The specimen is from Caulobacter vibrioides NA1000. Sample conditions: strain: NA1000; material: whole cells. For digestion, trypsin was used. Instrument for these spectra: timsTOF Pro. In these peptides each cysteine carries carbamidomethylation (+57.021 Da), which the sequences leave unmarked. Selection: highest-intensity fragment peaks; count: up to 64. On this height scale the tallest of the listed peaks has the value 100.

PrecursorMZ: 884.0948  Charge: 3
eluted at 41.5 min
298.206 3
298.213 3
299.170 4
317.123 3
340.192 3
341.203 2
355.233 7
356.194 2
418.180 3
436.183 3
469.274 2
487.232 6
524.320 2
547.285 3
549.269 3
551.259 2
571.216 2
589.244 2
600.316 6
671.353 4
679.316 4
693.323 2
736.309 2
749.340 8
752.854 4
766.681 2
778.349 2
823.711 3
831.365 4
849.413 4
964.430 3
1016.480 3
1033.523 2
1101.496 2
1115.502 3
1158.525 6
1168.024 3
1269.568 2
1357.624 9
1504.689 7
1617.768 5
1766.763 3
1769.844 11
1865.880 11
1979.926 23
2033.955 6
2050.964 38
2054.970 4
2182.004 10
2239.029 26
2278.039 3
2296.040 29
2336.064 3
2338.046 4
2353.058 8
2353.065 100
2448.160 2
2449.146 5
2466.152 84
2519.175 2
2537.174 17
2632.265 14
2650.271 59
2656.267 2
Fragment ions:
y23: 2353.065
y24: 2466.152
p: 2650.271
y19: 2050.964
y22: 2296.040
y21: 2239.029
y18: 1979.926
y25: 2537.174
y17: 1865.880
y20: 2182.004
y13: 1357.624
y14: 1504.689
b4: 355.233
b7: 600.316
y19-NH3: 2033.955
y11: 1158.525
y24-NH3: 2449.146
y15: 1617.768
y14++: 752.854
y13++: 679.316
y8: 849.413
int(AIGG): 299.170
b8: 671.353
y22-H2O: 2278.039
b3: 298.213
y23-H2O++: 1168.024
y23-NH3: 2336.064
y3: 436.183
b11-NH3: 1016.480
y4: 549.269
y9: 964.430
y3-H2O: 418.180
y10++: 551.259
y25-H2O: 2519.175
b6: 469.274
y6: 693.323
y24-H2O: 2448.160
y10: 1101.496
b11: 1033.523
Assignment: LAIGGGMANTFLFAQGHDVGGSLCEK, probability 0.99
Modified residues: only the fixed ones | Chemical formula: C115H180N32O36S2 | Matched intensity: 84% | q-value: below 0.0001 | Source protein: Phosphoglycerate kinase (pgk, B8H4J9) | Location: 215-240 | Organism: Caulobacter vibrioides | Observed mass: 2649.263 Da | Order not shown by the fragments: T10-F11, A14-Q15, V19-G20, G21-S22, C24-K26